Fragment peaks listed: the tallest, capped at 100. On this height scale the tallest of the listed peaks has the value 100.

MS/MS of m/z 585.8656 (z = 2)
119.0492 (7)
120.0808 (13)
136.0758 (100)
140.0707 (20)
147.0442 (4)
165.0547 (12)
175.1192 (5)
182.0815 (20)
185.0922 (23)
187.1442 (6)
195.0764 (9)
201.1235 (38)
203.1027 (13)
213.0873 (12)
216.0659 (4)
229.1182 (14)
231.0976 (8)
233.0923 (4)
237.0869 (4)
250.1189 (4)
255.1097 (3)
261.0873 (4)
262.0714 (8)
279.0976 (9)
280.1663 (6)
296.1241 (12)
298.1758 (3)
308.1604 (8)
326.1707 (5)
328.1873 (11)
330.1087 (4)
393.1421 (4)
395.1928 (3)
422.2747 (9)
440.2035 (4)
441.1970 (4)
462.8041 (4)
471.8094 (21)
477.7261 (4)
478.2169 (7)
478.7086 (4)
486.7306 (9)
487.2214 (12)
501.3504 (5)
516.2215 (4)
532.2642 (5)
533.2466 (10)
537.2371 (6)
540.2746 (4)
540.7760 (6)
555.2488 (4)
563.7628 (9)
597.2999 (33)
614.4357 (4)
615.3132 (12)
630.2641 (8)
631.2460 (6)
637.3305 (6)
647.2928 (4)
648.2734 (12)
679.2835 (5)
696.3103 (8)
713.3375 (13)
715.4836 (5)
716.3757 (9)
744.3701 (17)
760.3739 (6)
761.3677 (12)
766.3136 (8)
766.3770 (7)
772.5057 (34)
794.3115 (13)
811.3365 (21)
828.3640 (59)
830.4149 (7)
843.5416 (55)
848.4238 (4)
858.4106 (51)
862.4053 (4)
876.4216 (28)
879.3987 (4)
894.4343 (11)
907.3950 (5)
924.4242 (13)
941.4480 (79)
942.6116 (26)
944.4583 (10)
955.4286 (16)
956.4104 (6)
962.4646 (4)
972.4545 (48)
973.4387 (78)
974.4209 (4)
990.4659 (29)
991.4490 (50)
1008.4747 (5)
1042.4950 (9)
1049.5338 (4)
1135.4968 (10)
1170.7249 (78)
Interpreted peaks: 175.1192 y1, 201.1235 a2, 229.1182 b2, 328.1873 b3, 422.2747 y8++, 462.8041 y9-H2O++, 471.8094 y9++, 501.3504 y4, 614.4357 y5, 715.4836 y6, 772.5057 y7, 843.5416 y8, 942.6116 y9, 1170.7249 parent
Match: DIVAGTIVVKR, 0.99
Modified residues: none | Formula: C52H95N15O15 | Monoisotopic mass: 1169.7132 Da | Mass error: +2.9 ppm | Cleavages seen: 7 of 10 | Precursor neutral mass: 1169.717 Da
Looks chimeric with: ETIDRFNNY [z=2] - 182.0815 y1, 231.0976 b2, 296.1241 y2, 615.3132 b5, 713.3375 y5, 828.3640 y6, 876.4216 b7, 941.4480 y7, 990.4659 b8, 1042.4950 y8

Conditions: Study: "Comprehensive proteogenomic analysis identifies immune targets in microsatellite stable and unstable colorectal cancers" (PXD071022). Sample origin: Homo sapiens. Sample conditions: material: primary tumor tissue (colon); clinical group: colorectal adenocarcinoma; extract: HLA class I peptides (W6/32 immunoprecipitation). Was there a digestion step? No, the peptides were measured without protease treatment. Instrument used: Orbitrap Ascend.